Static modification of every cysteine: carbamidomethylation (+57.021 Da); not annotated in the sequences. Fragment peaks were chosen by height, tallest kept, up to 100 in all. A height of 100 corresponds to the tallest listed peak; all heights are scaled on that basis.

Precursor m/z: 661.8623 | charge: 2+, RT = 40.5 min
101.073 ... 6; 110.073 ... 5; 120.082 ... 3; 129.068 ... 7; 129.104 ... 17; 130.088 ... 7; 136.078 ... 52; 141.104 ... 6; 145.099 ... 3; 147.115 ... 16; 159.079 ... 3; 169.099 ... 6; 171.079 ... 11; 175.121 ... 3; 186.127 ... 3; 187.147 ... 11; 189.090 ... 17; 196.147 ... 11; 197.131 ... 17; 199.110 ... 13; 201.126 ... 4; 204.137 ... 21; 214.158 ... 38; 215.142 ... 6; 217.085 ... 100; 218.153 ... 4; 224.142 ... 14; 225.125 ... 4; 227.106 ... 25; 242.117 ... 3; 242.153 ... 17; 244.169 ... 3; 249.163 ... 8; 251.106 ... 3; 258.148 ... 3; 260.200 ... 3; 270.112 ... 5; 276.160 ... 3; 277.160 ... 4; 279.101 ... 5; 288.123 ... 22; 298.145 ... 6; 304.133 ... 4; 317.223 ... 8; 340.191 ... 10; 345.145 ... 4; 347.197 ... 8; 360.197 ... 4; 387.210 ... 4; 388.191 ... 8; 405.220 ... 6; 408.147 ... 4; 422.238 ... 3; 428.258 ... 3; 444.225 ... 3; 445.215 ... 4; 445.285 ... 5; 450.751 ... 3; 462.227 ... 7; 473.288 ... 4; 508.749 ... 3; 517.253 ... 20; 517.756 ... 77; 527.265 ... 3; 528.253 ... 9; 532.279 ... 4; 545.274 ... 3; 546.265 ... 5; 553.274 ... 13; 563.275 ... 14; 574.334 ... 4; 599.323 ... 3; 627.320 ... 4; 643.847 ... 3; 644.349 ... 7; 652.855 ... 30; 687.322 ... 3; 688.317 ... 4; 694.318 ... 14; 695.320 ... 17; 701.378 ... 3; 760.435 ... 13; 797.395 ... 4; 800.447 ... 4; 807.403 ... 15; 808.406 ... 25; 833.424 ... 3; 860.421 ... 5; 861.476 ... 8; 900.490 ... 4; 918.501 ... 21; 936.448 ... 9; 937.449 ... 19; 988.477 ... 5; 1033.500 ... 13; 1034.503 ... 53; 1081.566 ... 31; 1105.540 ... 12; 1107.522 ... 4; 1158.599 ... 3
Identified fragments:
a1: 101.073
y1-H2O: 129.104
y1-NH3: 130.088
Imm-Y: 136.078
y1: 147.115
y2-H2O: 186.127
y2: 204.137
a2: 214.158
b2-H2O: 224.142
b2-NH3: 225.125
b2: 242.153
int GTV: 258.148
y3: 317.223
int SEQ: 345.145
b3-H2O: 387.210
b3-NH3: 388.191
b3: 405.220
y8-H2O++: 422.238
y4-NH3: 428.258
b4-H2O: 444.225
b4-NH3: 445.215
y4: 445.285
y9-H2O++: 450.751
y10-H2O++: 532.279
b5-H2O: 545.274
b5-NH3: 546.265
y5: 574.334
b6-H2O: 644.349
precursor-H2O++: 652.855
y7: 760.435
b8-H2O: 860.421
y8: 861.476
y9-H2O: 900.490
y9: 918.501
b9-H2O: 988.477
y10: 1081.566
b11-H2O: 1158.599
Proposed peptide: QLYGTVSEQIGK [confident]
Modifications: none
Calculated mass: 1321.6878 Da
Error: +16.8 ppm
Intensity explained: 36%
Bond coverage: 9 of 11
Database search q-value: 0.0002
Species: Carnobacterium maltaromaticum
Measured neutral mass: 1321.710 Da
Order taken from the database: Q1-L2, V6-S7
Further peaks fit a co-eluting peptide: TDAPELMTDAEK/2 at m/z 660.81, with b2 217.085, y2 276.160, b3 288.123, y3 347.197, y4 462.227, y5 563.275, y6 694.318, y7 807.403, y8 936.448, y9 1033.500

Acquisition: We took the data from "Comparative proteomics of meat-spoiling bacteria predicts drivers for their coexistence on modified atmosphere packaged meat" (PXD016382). Sample details: material: bacterial cells; medium: meat simulation medium; time: exponential growth phase. The digestion used trypsin. Which instrument and fragmentation? Q Exactive HF-X and HCD.